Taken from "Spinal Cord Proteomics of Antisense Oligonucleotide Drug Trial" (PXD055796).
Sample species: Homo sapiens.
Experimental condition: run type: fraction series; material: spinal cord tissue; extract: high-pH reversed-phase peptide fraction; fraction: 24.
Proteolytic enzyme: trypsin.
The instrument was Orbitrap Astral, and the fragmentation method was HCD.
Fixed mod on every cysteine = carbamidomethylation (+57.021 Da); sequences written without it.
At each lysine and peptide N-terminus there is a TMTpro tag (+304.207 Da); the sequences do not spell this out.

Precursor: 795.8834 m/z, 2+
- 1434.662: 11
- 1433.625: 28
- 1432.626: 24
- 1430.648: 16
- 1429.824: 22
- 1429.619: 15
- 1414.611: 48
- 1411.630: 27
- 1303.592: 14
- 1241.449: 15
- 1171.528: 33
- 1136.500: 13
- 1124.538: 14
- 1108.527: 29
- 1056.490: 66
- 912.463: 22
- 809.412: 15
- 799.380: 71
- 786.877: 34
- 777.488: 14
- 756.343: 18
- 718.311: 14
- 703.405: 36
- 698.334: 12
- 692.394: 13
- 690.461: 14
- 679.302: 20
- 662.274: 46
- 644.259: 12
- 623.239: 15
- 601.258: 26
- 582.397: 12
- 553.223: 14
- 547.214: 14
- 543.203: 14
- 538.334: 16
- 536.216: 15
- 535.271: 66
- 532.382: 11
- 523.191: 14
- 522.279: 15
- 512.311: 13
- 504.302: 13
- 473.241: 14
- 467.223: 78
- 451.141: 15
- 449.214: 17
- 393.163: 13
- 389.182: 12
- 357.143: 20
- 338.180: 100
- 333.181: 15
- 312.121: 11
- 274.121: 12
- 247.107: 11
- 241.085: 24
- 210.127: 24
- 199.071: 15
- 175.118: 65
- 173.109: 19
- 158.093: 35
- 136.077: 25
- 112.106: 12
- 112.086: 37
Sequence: DDYTIPDEYR [99%]
Formula: C64[13C]7H104N14[15N]2O25
Calculated mass: 1589.7534 Da
Precursor error: -0.7 ppm
Organism: Homo sapiens
Residues the ladder does not order: P6-D7
Explained peaks: 112.086 R-NH3 immonium, 136.077 Y immonium, 158.093 y1-NH3, 175.118 y1, 338.180 y2, 449.214 y3-H2O, 467.223 y3, 535.271 b2, 662.274 y5-NH3, 679.302 y5, 698.334 b3, 786.877 parent-H2O++, 799.380 b4, 912.463 b5, 1056.490 y8, 1124.538 b7, 1171.528 y9